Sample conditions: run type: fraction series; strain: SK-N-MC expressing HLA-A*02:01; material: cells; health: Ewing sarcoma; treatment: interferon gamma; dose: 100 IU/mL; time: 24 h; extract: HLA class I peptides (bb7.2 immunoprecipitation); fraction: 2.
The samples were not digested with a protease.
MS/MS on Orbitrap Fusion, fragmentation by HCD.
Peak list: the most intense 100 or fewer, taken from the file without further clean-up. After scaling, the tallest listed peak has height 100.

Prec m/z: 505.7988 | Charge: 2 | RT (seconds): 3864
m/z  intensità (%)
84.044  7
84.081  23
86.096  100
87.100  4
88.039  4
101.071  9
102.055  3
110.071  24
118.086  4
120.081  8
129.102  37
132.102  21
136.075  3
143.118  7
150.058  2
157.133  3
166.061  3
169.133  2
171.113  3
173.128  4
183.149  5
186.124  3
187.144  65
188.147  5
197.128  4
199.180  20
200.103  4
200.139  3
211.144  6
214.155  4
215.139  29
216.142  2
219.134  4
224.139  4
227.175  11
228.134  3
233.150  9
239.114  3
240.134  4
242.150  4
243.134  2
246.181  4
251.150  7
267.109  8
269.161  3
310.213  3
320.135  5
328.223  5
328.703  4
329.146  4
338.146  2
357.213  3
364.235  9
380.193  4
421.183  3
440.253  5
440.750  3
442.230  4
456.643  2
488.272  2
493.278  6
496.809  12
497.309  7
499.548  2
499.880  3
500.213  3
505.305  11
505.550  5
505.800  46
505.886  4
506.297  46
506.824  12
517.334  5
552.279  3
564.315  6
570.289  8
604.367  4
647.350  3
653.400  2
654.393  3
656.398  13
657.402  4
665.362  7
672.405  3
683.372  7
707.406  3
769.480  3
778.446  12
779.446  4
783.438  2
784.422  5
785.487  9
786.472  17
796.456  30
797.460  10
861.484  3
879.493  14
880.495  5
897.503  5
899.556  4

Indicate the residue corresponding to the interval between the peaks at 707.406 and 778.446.
The gap amounts to 71.040; the matching residue is alanine (A) at residue mass 71.037.

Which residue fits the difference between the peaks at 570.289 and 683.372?
The gap amounts to 113.083; the matching residue is leucine or isoleucine (L/I) at residue mass 113.084.

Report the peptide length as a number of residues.
A total of 9 residues.

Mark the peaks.
- 132.102: y1
- 233.150: y2
- 570.289: y5
- 683.372: y6
- 796.456: y7
- 215.139: b2
- 328.223: b3
- 707.406: b6
- 778.446: b7
- 879.493: b8
- 440.253: b8(2+)
- 552.279: y5-H2O
- 665.362: y6-H2O
- 197.128: b2-H2O
- 310.213: b3-H2O
- 861.484: b8-H2O
- 187.144: a2
- 505.800: precursor(2+)
- 199.180: internal-LL-CO
- 227.175: internal-LL
- 239.114: internal-HE-CO
- 251.150: internal-IH
- 267.109: internal-HE
- 320.135: internal-HEA-H2O
- 338.146: internal-HEA
- 364.235: internal-LIH
- 380.193: internal-IHE
- 493.278: internal-LIHE
- 84.044: imm. E-H2O
- 86.096: imm. L/I
- 102.055: imm. E
- 110.071: imm. H
- 87.100: imm. L/I+i
- 188.147: a2+i
- 216.142: b2+i
- 506.297: precursor(2+)+i
- 779.446: b7+i
- 797.460: y7+i
- 880.495: b8+i

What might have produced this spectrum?
TLLIHEATL
Estimated probability: 99%
Other contenders: none

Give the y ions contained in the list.
y1, y2, y5, y6 and y7.

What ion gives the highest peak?
m/z 86.096 is labelled imm. L/I, which refers to the immonium ion of leucine or isoleucine.